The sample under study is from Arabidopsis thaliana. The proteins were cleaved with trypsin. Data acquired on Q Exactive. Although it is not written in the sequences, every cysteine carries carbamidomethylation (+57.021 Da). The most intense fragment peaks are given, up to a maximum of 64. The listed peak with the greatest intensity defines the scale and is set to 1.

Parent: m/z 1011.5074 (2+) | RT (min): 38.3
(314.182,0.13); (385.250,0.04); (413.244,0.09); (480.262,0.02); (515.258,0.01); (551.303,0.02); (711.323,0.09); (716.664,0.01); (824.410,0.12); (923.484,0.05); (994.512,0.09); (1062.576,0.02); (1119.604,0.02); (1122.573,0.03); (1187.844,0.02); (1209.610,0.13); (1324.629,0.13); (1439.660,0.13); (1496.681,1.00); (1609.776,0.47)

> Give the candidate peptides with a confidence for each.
{"LAEVIGDDSQAVICATGFR": 0.99}

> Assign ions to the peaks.
mz,ion
480.26,y_4
551.30,y_5
711.32,y_6
824.41,y_7
923.48,y_8
994.51,y_9
1122.57,y_10
1209.61,y_11
1324.63,y_12
1439.66,y_13
1496.68,y_14
1609.78,y_15
413.24,b_4

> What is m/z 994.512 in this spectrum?
m/z 994.512 represents y_9, namely the last 9 residues (AVICATGFR), charge 1+.

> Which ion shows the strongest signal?
m/z 1496.681 is labelled y_14, which refers to the last 14 residues (GDDSQAVICATGFR), charge 1+.

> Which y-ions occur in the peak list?
y4, y5, y6, y7, y8, y9, y10, y11, y12, y13, y14 and y15.